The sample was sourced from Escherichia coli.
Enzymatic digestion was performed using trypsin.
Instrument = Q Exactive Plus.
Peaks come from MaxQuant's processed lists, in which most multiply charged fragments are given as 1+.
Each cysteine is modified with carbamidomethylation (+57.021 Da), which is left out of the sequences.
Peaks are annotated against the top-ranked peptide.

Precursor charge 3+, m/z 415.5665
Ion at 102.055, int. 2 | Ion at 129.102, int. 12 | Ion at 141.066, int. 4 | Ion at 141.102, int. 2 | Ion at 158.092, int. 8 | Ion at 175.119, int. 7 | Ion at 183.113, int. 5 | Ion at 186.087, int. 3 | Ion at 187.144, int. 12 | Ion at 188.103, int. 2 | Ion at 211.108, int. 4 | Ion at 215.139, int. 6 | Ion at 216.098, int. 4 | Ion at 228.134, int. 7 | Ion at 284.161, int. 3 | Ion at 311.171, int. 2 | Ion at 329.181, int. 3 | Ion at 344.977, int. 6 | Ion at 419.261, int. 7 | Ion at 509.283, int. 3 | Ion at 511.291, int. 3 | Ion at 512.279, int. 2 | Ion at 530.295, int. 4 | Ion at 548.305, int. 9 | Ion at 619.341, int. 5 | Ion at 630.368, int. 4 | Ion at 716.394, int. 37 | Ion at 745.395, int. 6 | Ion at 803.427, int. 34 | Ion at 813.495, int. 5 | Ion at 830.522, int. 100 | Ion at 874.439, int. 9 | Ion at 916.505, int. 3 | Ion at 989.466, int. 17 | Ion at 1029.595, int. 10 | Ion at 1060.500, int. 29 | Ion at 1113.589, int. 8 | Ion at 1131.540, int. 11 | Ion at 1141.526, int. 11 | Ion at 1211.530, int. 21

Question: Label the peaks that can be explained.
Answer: 419.26 y4 | 548.31 y5 | 619.34 y6 | 716.39 y7 | 803.43 y8 | 916.51 y9 | 509.28 y10(2+) | 228.13 b2 | 329.18 b3 | 129.10 y1-H2O | 530.30 y5-H2O | 1113.59 y11-H2O | 211.11 b2-NH3 | 311.17 b3-H2O | 511.29 b5-H2O | 102.06 immonium E

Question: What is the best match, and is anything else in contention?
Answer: LNTLSPAEGSKK
Confidence: confident
Other contenders: n/a

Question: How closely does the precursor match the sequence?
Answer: m/z calculated: 415.5663. Resulting error: +0.4 ppm.

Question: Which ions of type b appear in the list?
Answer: b2 and b3.